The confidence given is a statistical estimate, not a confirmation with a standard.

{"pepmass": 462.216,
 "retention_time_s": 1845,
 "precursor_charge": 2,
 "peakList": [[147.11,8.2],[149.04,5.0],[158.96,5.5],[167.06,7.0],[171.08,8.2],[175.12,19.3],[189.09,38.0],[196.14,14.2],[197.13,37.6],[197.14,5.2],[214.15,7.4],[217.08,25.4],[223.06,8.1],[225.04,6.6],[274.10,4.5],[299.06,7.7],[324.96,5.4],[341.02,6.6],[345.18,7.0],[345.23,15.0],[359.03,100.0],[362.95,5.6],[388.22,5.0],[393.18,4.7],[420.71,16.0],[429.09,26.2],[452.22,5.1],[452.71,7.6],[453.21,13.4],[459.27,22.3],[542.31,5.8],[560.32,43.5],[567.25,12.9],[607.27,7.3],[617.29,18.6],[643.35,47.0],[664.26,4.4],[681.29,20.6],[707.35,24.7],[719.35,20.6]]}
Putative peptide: SEM[Oxidation]TNAVR (firm)
Mods: oxidation on M3
Elemental formula: C35H62N12O15S
Intensity explained: 40%
Protein: Chromosome partition protein Smc (B9G79_17490, A0A1Z3NCN8)
Observed mass: 922.417 Da
Residues the ladder does not order: S1-E2, A6-V7
Peak annotations: y1 175.12; a2 189.09; b2 217.08; y6-H2O²⁺ 345.18; y3 345.23; prec-H2O²⁺ 453.21; y4 459.27; y5-H2O 542.31; y5 560.32; y6-CH4SO 643.35; y6 707.35

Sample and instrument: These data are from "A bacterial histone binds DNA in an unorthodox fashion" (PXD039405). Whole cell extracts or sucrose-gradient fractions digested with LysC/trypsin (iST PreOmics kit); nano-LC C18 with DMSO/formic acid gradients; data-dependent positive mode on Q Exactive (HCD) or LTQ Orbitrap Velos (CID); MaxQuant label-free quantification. Sample details: organism: Bdellovibrio bacteriovorus; material: cells; extract: whole cell extract; method: Q Exactive, HCD, 120 min gradient. The protease here was trypsin. Fragmentation method: HCD.